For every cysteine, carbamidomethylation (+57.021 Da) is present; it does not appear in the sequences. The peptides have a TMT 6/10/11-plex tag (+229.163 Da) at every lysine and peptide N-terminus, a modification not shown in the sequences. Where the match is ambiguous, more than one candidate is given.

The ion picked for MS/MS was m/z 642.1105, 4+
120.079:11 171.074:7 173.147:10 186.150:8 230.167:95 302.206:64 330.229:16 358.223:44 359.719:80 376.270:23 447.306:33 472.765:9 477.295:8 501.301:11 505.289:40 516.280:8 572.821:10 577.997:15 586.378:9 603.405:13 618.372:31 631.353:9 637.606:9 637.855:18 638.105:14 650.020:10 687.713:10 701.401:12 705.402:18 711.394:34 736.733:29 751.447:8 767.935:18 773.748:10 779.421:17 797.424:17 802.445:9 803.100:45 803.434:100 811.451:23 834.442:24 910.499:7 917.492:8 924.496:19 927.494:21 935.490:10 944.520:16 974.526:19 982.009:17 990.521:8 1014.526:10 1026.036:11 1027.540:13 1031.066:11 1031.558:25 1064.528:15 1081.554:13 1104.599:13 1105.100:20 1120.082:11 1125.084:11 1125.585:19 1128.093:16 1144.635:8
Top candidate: QFLSETEKLSPEDRAK, probability 0.99
Modified residues: only the fixed ones
Precursor mass error: -11.3 ppm
Intensity explained: 74%
Organism: Mus musculus
Peak annotations: 230.167 intact tag | 359.719 y4(2+) | 302.206 y3(2+) | 358.223 b1 | 505.289 b2 | 711.394 b8(2+) | 447.306 y2 | 618.372 b3 | 736.733 y15(3+) | 1031.558 y7 | 834.442 b5 | 376.270 y1 | 811.451 b10(2+) | 927.494 y6-NH3 | 1105.100 y15(2+) 13C | 924.496 b12(2+) | 974.526 y13(2+) | 637.855 precursor-NH3(4+) | 767.935 b9(2+) | 705.402 b4 | 982.009 b13(2+) | 330.229 a1 | 944.520 y6 | 1064.528 b7 | 577.997 y11(3+) | 638.105 precursor-NH3(4+) 13C | 603.405 y3 | 1104.599 y15(2+) | 701.401 y4-NH3 | 120.079 immonium F | 1031.066 y14(2+) | 501.301 y9(3+) | 650.020 y13(3+) | 572.821 y8(2+) | 1014.526 y7-NH3 | 687.713 y14(3+) | 935.490 b6 | 586.378 y3-NH3 | 472.765 y6(2+) | 637.606 precursor-H2O(4+) | 802.445 b10-H2O(2+) | 477.295 a2 | 516.280 y7(2+) | 1144.635 y8 | 751.447 y9(2+)

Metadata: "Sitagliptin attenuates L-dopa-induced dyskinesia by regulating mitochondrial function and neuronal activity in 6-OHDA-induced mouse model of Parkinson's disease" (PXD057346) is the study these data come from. Sample: Mus musculus. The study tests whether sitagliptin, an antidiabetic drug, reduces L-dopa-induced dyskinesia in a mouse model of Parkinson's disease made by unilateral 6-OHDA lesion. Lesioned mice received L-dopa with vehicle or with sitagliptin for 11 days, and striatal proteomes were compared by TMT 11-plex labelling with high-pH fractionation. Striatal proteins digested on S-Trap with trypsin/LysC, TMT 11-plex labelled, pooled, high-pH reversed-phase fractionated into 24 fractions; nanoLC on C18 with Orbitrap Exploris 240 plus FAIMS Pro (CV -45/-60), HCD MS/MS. Sample conditions: run type: fraction series; material: striatum; mixed conditions: vehicle + L-dopa and sitagliptin + L-dopa; fraction: fraction 01. The protein sample was treated with trypsin for digestion. Which instrument and fragmentation? Orbitrap Exploris 240 and HCD.